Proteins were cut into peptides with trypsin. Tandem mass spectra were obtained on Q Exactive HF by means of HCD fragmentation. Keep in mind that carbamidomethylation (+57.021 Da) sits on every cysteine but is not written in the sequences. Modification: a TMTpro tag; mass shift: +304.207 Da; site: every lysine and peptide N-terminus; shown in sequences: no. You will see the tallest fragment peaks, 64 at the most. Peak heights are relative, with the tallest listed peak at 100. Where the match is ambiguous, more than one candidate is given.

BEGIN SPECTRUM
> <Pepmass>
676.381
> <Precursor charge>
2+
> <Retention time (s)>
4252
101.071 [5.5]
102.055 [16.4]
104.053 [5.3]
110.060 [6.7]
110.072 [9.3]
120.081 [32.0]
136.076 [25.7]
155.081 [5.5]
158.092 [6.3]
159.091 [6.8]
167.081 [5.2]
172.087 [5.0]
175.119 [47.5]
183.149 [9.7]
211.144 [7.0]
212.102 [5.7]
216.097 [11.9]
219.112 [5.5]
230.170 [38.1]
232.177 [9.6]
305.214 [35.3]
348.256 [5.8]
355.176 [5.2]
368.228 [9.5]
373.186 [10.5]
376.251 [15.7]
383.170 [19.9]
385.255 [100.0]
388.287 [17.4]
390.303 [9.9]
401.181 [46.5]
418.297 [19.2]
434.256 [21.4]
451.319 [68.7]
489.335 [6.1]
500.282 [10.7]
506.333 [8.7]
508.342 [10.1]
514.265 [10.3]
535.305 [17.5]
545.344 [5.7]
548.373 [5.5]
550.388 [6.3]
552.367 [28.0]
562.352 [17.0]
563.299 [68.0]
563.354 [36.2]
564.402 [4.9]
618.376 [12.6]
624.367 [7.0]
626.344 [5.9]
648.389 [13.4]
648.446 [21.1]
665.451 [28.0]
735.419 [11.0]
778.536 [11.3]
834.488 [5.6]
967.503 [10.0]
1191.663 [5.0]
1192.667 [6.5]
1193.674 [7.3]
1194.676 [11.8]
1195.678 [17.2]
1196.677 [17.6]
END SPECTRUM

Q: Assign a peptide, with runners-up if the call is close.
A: ATFLDDPLR (firm, 98%)

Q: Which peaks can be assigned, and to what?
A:
m/z 175.119: y1 +R
m/z 385.255: y3 +PL
m/z 500.282: y4 +D
m/z 376.251: b1 +A
m/z 624.367: b3 +TF
m/z 967.503: b6 +LDD
m/z 158.092: y1-NH3
m/z 368.228: y3-NH3
m/z 348.256: a1
m/z 120.081: imm(F)
m/z 305.214: tag ion

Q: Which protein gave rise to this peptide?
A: Polynucleotide adenylyltransferase family protein (At1g22660, A0A1P8AU61), residues 260 to 268 (shared; other genes: 5).

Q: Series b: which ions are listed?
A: b1, b3 and b6.

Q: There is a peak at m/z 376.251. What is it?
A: m/z 376.251: b1, the first residue (A), charge 1+.

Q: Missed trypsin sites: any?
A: Missed sites: 0.